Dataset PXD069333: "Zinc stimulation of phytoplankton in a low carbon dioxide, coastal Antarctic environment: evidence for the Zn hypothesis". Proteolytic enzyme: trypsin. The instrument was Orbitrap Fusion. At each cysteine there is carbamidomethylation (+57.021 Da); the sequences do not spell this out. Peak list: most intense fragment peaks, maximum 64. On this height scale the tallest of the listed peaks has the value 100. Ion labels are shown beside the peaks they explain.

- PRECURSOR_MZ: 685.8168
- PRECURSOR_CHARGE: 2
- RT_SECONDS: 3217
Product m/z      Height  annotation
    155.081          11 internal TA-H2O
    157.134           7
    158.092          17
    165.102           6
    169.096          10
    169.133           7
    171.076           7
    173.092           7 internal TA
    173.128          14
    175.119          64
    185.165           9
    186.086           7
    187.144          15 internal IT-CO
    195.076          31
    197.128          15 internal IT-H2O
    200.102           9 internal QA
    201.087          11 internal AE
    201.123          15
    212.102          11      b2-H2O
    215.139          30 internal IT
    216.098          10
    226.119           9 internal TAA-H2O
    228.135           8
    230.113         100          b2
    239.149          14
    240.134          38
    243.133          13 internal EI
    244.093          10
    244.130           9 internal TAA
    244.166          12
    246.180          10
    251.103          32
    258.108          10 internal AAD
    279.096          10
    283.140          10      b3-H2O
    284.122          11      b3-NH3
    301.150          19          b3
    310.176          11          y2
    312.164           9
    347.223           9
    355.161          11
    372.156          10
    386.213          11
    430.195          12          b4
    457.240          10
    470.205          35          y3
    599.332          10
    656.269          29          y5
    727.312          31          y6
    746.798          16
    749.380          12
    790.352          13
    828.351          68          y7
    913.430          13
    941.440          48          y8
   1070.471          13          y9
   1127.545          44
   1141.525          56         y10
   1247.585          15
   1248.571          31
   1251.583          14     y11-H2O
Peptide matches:
* TQAEITAADCYK	almost certain
Theoretical neutral mass: 1369.6184 Da; Mass error: +0.5 ppm; Explained intensity: 52%; Bond coverage: 8 of 11; Measured neutral mass: 1369.619 Da